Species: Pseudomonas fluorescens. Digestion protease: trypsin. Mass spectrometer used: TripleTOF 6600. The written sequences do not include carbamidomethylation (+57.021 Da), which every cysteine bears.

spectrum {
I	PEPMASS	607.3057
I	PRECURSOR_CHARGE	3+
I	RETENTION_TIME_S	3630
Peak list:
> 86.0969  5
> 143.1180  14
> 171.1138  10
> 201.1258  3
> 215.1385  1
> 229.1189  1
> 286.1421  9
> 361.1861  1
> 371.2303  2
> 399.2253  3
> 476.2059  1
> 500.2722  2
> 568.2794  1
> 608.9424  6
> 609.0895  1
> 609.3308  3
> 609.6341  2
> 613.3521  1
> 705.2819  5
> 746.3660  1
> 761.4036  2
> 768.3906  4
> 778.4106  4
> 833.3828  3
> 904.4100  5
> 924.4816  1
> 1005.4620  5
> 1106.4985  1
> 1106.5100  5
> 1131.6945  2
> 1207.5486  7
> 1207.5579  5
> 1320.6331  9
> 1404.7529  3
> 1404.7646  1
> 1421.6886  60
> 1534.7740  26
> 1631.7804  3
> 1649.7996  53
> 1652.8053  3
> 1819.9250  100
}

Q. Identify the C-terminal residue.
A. It is arginine (R).

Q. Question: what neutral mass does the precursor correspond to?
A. First m/z − 1.00728, then × 3: 1818.895 Da.

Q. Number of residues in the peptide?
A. It has 17 residues.

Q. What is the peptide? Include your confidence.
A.
- GLDITLTTTAKNDDEGR - 99%

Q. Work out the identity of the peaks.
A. y13 (1421.6886), y15 (1649.7996), y14 (1534.7740), a2 (143.1180), b2 (171.1138), y12 (1320.6331), b3 (286.1421), y6 (705.2819), y11 (1207.5579), y9 (1005.4620), Imm-L/I (86.0969), y8 (904.4100), y10 (1106.5100), internal LD-CO (201.1258), y7 (833.3828), b4 (399.2253), y15-H2O (1631.7804), b5 (500.2722), a4 (371.2303), y3 (361.1861), b6 (613.3521), internal LD (229.1189), internal IT (215.1385), y4 (476.2059)

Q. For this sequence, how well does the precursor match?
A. m/z calculated: 607.3059. Resulting error: -0.4 ppm.

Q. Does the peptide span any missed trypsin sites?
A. The peptide has 1, after K11.